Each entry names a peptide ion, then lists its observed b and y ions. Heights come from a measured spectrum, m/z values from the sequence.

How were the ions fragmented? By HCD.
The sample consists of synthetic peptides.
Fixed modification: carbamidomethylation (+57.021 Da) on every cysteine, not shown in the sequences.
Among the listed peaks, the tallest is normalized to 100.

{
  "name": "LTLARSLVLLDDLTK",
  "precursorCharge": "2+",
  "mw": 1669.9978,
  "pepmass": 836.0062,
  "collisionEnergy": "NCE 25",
  "peakList": [[147.113, 45, "y1"], [215.139, 7, "b2"], [248.160, 76, "y2"], [361.245, 62, "y3"], [476.271, 99, "y4"], [484.319, 8, "b9++"], [555.361, 8, "b5"], [591.298, 45, "y5"], [655.888, 40, "b12++"], [704.383, 25, "y6"], [712.430, 11, "b13++"], [728.940, 10, "y13++"], [755.477, 9, "b7"], [762.953, 43, "b14++"], [817.467, 49, "y7"], [854.546, 66, "b8"], [916.535, 8, "y8"], [967.630, 44, "b9"], [1080.714, 46, "b10"], [1195.741, 100, "b11"], [1310.768, 99, "b12"], [1423.852, 90, "b13"], [1524.900, 49, "b14"]]
}

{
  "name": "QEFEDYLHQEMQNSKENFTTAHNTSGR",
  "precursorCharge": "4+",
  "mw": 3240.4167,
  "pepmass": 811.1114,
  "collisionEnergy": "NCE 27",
  "peakList": [[175.119, 40, "y1"], [232.140, 15, "y2"], [258.108, 58, "b2"], [319.172, 15, "y3"], [336.165, 41, "y6++"], [420.220, 36, "y4"], [422.207, 12, "y8++"], [517.250, 13, "y14+++"], [534.263, 76, "y5"], [603.286, 25, "y11++"], [641.631, 15, "y17+++"], [667.808, 34, "y12++"], [671.322, 100, "y6"], [727.331, 34, "y19+++"], [731.855, 13, "y13++"], [742.359, 54, "y7"], [773.017, 57, "y20+++"], [775.371, 47, "y14++"], [810.712, 64, "y21+++"], [832.393, 33, "y15++"], [843.407, 60, "y8"], [865.066, 27, "y22+++"], [896.422, 27, "y16++"], [903.394, 42, "b22+++"], [903.409, 42, "y23+++"], [941.409, 18, "b23+++"], [944.454, 40, "y9"], [946.423, 54, "y24+++"], [961.942, 36, "y17++"], [995.446, 34, "y25+++"], [1026.464, 23, "y18++"], [1090.493, 24, "y19++"], [1091.523, 28, "y10"], [1149.492, 16, "b18++"], [1159.022, 48, "y20++"], [1205.566, 24, "y11"]]
}

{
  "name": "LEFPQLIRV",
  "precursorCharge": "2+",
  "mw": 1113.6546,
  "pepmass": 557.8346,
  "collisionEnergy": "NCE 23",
  "peakList": [[243.134, 81, "b2"], [274.187, 9, "y2"], [314.711, 1, "y5++"], [363.237, 43, "y6++"], [387.271, 5, "y3"], [390.202, 25, "b3"], [436.771, 100, "y7++"], [487.255, 1, "b4"], [499.295, 5, "b8++"], [500.355, 5, "y4"], [501.293, 1, "y8++"], [615.314, 1, "b5"], [628.414, 6, "y5"], [725.467, 93, "y6"], [728.398, 3, "b6"], [841.482, 3, "b7"], [872.535, 48, "y7"], [1001.578, 5, "y8"]]
}

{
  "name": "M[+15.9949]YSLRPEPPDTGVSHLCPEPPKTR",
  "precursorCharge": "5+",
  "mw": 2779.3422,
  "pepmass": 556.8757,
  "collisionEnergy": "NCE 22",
  "peakList": [[299.687, 100, "y5++"], [311.106, 37, "b2"], [334.165, 9, "b5++"], [398.138, 6, "b3"], [441.228, 13, "y11+++"], [447.213, 24, "b7++"], [492.750, 11, "y8++"], [493.258, 5, "y13+++"], [495.739, 14, "b8++"], [501.314, 12, "y4"], [526.940, 29, "y14+++"], [549.292, 22, "y9++"], [561.931, 9, "b15+++"], [565.282, 24, "y15+++"], [597.633, 70, "y16+++"], [601.779, 13, "b10++"], [617.822, 9, "y10++"], [629.984, 43, "y17+++"], [652.970, 17, "b17+++"], [661.338, 17, "y11++"], [667.323, 16, "b5"], [705.349, 17, "y19+++"], [728.335, 10, "b19+++"], [893.419, 13, "b7"]]
}

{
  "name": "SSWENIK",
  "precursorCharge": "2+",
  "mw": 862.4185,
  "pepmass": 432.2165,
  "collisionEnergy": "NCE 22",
  "peakList": [[147.113, 5, "y1"], [175.071, 41, "b2"], [260.197, 2, "y2"], [345.184, 27, "y5++"], [361.151, 1, "b3"], [374.240, 6, "y3"], [388.701, 16, "y6++"], [490.193, 1, "b4"], [503.282, 29, "y4"], [604.236, 1, "b5"], [689.362, 100, "y5"], [717.320, 1, "b6"], [776.394, 13, "y6"]]
}

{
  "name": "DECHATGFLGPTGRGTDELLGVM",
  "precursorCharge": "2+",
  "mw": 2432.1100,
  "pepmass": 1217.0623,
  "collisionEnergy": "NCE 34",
  "peakList": [[150.058, 6, "y1"], [245.077, 8, "b2"], [249.127, 9, "y2"], [405.107, 24, "b3"], [542.166, 87, "b4"], [613.203, 100, "b5"], [714.251, 52, "b6"], [771.273, 30, "b7"], [829.373, 13, "b16++"], [886.886, 40, "b17++"], [918.341, 46, "b8"], [951.408, 87, "b18++"], [1007.950, 62, "b19++"], [1015.012, 8, "y20++"], [1031.425, 38, "b9"], [1064.492, 49, "b20++"], [1093.003, 55, "b21++"], [1142.537, 33, "b22++"], [1147.578, 10, "y11"], [1345.678, 16, "y13"], [1402.699, 36, "y14"], [1515.784, 10, "y15"]]
}

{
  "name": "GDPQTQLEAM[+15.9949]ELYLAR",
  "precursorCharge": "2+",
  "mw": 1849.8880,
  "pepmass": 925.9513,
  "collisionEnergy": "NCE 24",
  "peakList": [[173.056, 1, "b2"], [175.119, 8, "y1"], [246.156, 11, "y2"], [270.108, 2, "b3"], [359.240, 17, "y3"], [398.167, 8, "b4"], [499.215, 18, "b5"], [522.303, 16, "y4"], [612.818, 1, "y10++"], [627.273, 12, "b6"], [635.388, 6, "y5"], [676.848, 1, "y11++"], [727.371, 2, "y12++"], [740.357, 18, "b7"], [764.430, 6, "y6"], [791.401, 1, "y13++"], [839.927, 100, "y14++"], [869.400, 9, "b8"], [897.441, 1, "y15++"], [911.466, 8, "y7"], [940.437, 4, "b9"], [982.503, 22, "y8"], [1087.472, 2, "b10"], [1111.545, 31, "y9"], [1216.515, 2, "b11"], [1224.629, 25, "y10"], [1329.599, 3, "b12"], [1352.688, 15, "y11"], [1453.736, 15, "y12"], [1492.662, 2, "b13"], [1581.794, 1, "y13"], [1605.746, 2, "b14"], [1676.784, 1, "b15"]]
}

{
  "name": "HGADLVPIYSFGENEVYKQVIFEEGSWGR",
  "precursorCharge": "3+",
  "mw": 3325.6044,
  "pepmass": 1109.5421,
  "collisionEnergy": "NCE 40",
  "peakList": [[175.119, 17, "y1"], [195.088, 55, "b2"], [232.140, 5, "y2"], [266.125, 20, "b3"], [345.682, 7, "b7++"], [381.152, 100, "b4"], [418.220, 8, "y3"], [494.236, 79, "b5"], [505.252, 5, "y4"], [562.273, 45, "y5"], [590.293, 6, "y10++"], [593.304, 98, "b6"], [629.317, 3, "b12++"], [691.316, 31, "y6"], [803.441, 14, "b8"], [820.358, 17, "y7"], [966.504, 5, "b9"], [967.427, 39, "y8"], [1053.536, 3, "b10"], [1080.511, 41, "y9"], [1137.545, 3, "y19++"], [1179.579, 28, "y10"], [1180.600, 17, "b21++"], [1307.638, 30, "y11"], [1435.733, 21, "y12"], [1598.796, 21, "y13"], [1629.754, 3, "b15"], [1697.865, 8, "y14"]]
}

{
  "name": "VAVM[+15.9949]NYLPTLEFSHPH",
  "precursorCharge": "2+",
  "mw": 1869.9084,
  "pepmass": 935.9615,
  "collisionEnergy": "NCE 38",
  "peakList": [[156.077, 69, "y1"], [171.113, 62, "b2"], [253.130, 100, "y2"], [270.181, 39, "b3"], [390.188, 19, "y3"], [417.217, 23, "b4"], [477.220, 20, "y4"], [531.260, 12, "b5"], [532.762, 2, "y9++"], [589.304, 2, "y10++"], [624.289, 17, "y5"], [694.323, 8, "b6"], [753.331, 9, "y6"], [866.416, 6, "y7"], [967.463, 5, "y8"], [1064.516, 58, "y9"], [1177.600, 11, "y10"], [1340.663, 3, "y11"], [1454.706, 3, "y12"]]
}

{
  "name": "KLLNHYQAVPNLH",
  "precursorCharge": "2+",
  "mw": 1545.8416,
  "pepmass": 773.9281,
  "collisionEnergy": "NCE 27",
  "peakList": [[156.077, 87, "y1"], [269.161, 18, "y2"], [355.270, 4, "b3"], [383.204, 7, "y3"], [469.313, 2, "b4"], [480.257, 100, "y4"], [484.769, 4, "b8++"], [534.303, 9, "b9++"], [539.775, 2, "y9++"], [579.325, 7, "y5"], [582.830, 3, "b10++"], [596.797, 2, "y10++"], [606.372, 9, "b5"], [639.851, 10, "b11++"], [650.362, 5, "y6"], [653.339, 9, "y11++"], [696.393, 11, "b12++"], [709.881, 7, "y12++"], [769.436, 7, "b6"], [778.421, 4, "y7"], [897.494, 7, "b7"], [941.484, 8, "y8"], [968.531, 11, "b8"], [1067.600, 82, "b9"], [1078.543, 7, "y9"], [1192.586, 4, "y10"], [1278.695, 6, "b11"], [1305.670, 2, "y11"], [1391.779, 17, "b12"]]
}